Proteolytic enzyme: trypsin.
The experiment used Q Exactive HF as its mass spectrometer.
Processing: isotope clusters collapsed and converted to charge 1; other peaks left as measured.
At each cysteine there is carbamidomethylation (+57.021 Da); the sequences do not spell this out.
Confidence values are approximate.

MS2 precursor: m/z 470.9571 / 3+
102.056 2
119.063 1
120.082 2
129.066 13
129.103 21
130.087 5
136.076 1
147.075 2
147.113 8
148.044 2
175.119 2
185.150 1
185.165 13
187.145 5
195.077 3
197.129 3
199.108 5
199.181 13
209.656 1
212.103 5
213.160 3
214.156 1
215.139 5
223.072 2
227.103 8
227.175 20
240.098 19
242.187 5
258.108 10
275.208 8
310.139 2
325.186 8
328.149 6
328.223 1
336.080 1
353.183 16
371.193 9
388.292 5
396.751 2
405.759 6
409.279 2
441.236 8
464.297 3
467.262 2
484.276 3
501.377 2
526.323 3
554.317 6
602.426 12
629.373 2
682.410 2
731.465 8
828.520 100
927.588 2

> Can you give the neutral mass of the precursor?
The neutral mass is 1409.849 Da, from (m/z − 1.00728) × 3.

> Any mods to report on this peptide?
No modification to report.

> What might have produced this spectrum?
EQILVPETLLKK
Confidence: 99%

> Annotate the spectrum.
[(828.520, "y7"), (129.103, "y1-H2O"), (227.175, "IL internal"), (240.098, "b2-H2O"), (353.183, "b3-H2O"), (199.181, "IL-CO internal"), (185.165, "LV-CO internal"), (602.426, "y5"), (258.108, "b2"), (371.193, "b3"), (441.236, "PETL internal"), (147.113, "y1"), (227.103, "PE internal"), (275.208, "y2"), (731.465, "y6"), (405.759, "y7-H2O++"), (328.149, "PET internal"), (554.317, "PETLL internal"), (130.087, "y1-NH3"), (187.145, "TL-CO internal"), (388.292, "y3"), (199.108, "PE-CO internal"), (242.187, "LK internal"), (215.139, "TL internal"), (464.297, "y8++"), (213.160, "LV internal"), (484.276, "b4"), (197.129, "VP internal"), (310.139, "PET-H2O internal"), (501.377, "y4"), (927.588, "y8"), (102.056, "a1"), (682.410, "PETLLK internal"), (328.223, "TLL internal")]

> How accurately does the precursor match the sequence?
Expected m/z 470.9571; deviation +0.1 ppm.

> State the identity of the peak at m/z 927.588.
What appears at m/z 927.588 is y8, namely the last 8 residues (VPETLLKK), charge 1+.

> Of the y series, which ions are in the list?
y1, y2, y3, y4, y5, y6, y7 and y8.

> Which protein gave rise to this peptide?
60S ribosomal protein L7 (VDGE_10311, A0A444RPT3), residues 24 to 35 (shared; other genes: 1).